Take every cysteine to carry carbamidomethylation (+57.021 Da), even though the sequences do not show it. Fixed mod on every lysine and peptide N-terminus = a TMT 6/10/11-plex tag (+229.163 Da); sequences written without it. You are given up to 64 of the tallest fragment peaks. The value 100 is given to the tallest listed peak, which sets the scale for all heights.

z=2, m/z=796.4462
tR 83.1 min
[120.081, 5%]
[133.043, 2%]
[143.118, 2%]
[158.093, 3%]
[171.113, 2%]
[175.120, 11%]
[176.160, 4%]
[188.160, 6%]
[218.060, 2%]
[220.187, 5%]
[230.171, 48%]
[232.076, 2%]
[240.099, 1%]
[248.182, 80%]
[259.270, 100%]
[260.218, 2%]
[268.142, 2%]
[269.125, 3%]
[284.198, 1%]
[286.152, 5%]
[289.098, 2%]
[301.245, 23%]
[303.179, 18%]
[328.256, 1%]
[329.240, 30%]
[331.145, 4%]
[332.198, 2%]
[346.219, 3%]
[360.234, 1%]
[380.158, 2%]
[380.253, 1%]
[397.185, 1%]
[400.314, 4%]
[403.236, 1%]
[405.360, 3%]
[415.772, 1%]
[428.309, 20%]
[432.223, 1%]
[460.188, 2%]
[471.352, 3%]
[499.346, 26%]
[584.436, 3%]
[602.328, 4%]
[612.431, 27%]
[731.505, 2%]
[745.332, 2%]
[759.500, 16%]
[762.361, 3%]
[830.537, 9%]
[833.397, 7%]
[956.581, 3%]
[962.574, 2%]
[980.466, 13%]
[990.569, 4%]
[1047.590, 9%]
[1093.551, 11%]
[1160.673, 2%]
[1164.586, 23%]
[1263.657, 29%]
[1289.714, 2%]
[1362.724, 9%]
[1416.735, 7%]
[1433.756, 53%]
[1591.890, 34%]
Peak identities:
| m/z | ion |
|---|---|
| 175.120 | y1 |
| 303.179 | y2 |
| 432.223 | y3 |
| 602.328 | y5 |
| 762.361 | y6 |
| 833.397 | y7 |
| 980.466 | y8 |
| 1093.551 | y9 |
| 1164.586 | y10 |
| 1263.657 | y11 |
| 329.240 | b1 |
| 428.309 | b2 |
| 499.346 | b3 |
| 612.431 | b4 |
| 759.500 | b5 |
| 830.537 | b6 |
| 990.569 | b7 |
| 1047.590 | b8 |
| 1160.673 | b9 |
| 1289.714 | b10 |
| 158.093 | y1-NH3 |
| 286.152 | y2-NH3 |
| 745.332 | y6-NH3 |
| 301.245 | a1 |
| 400.314 | a2 |
| 471.352 | a3 |
| 584.436 | a4 |
| 731.505 | a5 |
| 962.574 | a7 |
| 1591.890 | precursor |
| 143.118 | int(VA-CO) |
| 171.113 | int(VA) |
| 218.060 | int(CG) |
| 232.076 | int(AC) |
| 284.198 | int(VAL) |
| 289.098 | int(ACG) |
| 331.145 | int(CGL) |
| 332.198 | int(ALF) |
| 403.236 | int(ALFA) |
| 460.188 | int(CGLE) |
| 120.081 | imm(F) |
| 133.043 | imm(C(cam)) |
| 230.171 | whole tag |
Leading candidate: VVALFACGLEQR (99%)
Formula: C68[13C]4H119N18[15N]O19S; Calculated mass: 1590.8755 Da; Mass error: +1.5 ppm; Explained intensity: 59%; Bonds covered: 11 of 11; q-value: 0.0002; Order taken from the database: none

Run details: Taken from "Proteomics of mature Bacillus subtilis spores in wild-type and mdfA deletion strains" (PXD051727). The material is from Bacillus subtilis PY79. The peptides come from proteins digested with trypsin. The mass spectrometer was Orbitrap Fusion.